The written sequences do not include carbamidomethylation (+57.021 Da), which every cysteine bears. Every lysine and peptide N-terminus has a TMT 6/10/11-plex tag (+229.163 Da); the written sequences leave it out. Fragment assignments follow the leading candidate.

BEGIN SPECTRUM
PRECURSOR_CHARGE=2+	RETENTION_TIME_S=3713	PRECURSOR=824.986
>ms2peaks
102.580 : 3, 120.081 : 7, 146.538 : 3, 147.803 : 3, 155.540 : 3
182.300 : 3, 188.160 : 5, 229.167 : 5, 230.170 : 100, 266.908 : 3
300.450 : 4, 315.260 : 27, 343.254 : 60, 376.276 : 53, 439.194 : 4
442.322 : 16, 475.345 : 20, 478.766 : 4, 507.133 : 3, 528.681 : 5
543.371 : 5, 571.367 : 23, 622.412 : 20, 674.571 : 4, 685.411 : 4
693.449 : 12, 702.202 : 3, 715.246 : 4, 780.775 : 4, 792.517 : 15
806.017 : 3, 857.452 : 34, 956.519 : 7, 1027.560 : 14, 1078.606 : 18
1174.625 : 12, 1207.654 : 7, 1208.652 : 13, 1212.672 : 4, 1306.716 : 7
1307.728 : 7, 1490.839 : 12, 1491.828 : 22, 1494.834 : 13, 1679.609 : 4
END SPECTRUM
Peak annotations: {"230.17": "tag ion", "343.25": "b_1", "376.28": "y_1", "857.45": "b_7", "315.26": "a_1", "571.37": "b_3", "622.41": "y_3", "475.35": "y_2", "1078.61": "y_9", "442.32": "b_2", "792.52": "y_5", "1027.56": "b_9", "1174.63": "b_10", "693.45": "y_4", "1307.73": "y_11 M+1", "956.52": "b_8", "120.08": "Imm-F", "1306.72": "y_11", "1207.65": "y_10", "543.37": "a_3", "685.41": "b_5"}
Potential peptides:
1. LVEGGGDVAFVK, 0.99
Modified residues: only the fixed ones | Molecular formula: C70[13C]8H127N15[15N]2O21 | Order not shown by the fragments: G6-D7

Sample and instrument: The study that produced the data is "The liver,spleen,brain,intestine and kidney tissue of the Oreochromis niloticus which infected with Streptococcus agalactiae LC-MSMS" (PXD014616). In terms of species, the sample is from Oreochromis niloticus niloticus. Recorded for this sample: fraction: 10. Proteins were proteolysed with trypsin. Spectra from Q Exactive, fragmentation method HCD.